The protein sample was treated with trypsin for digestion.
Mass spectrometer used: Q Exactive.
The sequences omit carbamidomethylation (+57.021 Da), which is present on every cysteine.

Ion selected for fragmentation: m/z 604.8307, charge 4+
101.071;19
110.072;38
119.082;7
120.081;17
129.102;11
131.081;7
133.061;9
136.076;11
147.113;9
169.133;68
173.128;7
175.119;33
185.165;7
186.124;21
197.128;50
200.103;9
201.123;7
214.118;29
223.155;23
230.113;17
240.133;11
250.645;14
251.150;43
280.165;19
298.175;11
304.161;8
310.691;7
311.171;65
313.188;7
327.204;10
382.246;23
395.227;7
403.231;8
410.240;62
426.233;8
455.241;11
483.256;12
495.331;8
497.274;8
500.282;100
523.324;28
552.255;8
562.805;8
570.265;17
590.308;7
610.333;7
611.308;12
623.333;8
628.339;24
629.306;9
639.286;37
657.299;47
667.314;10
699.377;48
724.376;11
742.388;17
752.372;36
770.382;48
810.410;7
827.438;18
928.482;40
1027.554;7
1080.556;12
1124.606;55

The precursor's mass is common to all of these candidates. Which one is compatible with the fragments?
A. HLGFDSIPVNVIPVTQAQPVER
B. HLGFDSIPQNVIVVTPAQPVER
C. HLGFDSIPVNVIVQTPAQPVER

A - HLGFDSIPVNVIPVTQAQPVER. Matches among the b and y ions: 19 for A, 12 for B and 16 for C.

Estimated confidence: 0.99
Fragment ions:
* 101.071 = imm Q
* 110.072 = imm H
* 120.081 = imm F
* 169.133 = internal-PV-CO
* 173.128 = internal-SI-CO
* 175.119 = y1
* 186.124 = internal-VN-CO
* 197.128 = internal-PV
* 200.103 = internal-QA
* 201.123 = internal-SI
* 214.118 = internal-VN
* 223.155 = a2
* 230.113 = internal-TQ
* 250.645 = y4++
* 251.150 = b2
* 280.165 = internal-SIP-H2O
* 298.175 = internal-SIP
* 304.161 = y2
* 311.171 = internal-PVN
* 313.188 = internal-VNV
* 327.204 = internal-NVI
* 403.231 = y3
* 410.240 = internal-PVNV
* 426.233 = internal-PVTQ
* 455.241 = b4
* 483.256 = y4-NH3
* 497.274 = internal-PVTQA
* 500.282 = y4
* 523.324 = internal-PVNVI
* 552.255 = b5-H2O
* 562.805 = y10++
* 570.265 = b5
* 590.308 = b11++
* 610.333 = y5-H2O
* 611.308 = y5-NH3
* 628.339 = y5
* 629.306 = a6
* 639.286 = b6-H2O
* 657.299 = b6
* 699.377 = y6
* 742.388 = a7
* 752.372 = b7-H2O
* 770.382 = b7
* 810.410 = y7-NH3
* 827.438 = y7
* 928.482 = y8
* 1027.554 = y9
* 1080.556 = b10
* 1124.606 = y10